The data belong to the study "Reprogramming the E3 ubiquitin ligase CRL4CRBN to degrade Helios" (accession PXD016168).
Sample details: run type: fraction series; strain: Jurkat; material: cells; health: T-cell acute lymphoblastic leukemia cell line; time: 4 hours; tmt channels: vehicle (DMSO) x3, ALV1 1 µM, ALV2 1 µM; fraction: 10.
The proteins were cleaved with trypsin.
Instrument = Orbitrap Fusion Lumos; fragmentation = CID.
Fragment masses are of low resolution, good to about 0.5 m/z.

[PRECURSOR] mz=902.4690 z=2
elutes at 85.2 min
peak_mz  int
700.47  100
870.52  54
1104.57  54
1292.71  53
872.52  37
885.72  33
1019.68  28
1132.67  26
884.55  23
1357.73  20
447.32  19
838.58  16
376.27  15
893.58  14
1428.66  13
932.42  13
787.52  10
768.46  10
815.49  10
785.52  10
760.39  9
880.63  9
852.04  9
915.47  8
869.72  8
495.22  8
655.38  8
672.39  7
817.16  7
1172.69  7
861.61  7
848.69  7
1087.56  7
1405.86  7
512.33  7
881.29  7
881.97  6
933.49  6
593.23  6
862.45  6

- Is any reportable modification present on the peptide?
  Yes, as follows: carbamidomethylation on C6, oxidation on M8 and a TMT 6/10/11-plex tag on K15.

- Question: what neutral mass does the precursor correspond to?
  The m/z less the proton mass (1.00728), all multiplied by 2, is 1802.923 Da.

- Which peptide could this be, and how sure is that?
  #1 GNINIC(cam)LM(ox)GDPGVAK(tmt) [0.99]

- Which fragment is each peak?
  y5 at 700.47; b10 at 1104.57; y10 at 1292.71; y7 at 872.52; y8 at 1019.68; y9 at 1132.67; b13 at 1357.73; y2 at 447.32; y1 at 376.27; precursor-H2O(2+) at 893.58; b14 at 1428.66; b8 at 932.42; b7-NH3 at 768.46; y6 at 815.49; b7 at 785.52; y12(2+) at 760.39; b8-NH3 at 915.47; b5-NH3 at 495.22; b6-NH3 at 655.38; b6 at 672.39; y13(2+) at 817.16; b10-NH3 at 1087.56; y11 at 1405.86; b5 at 512.33; b8 M+1 at 933.49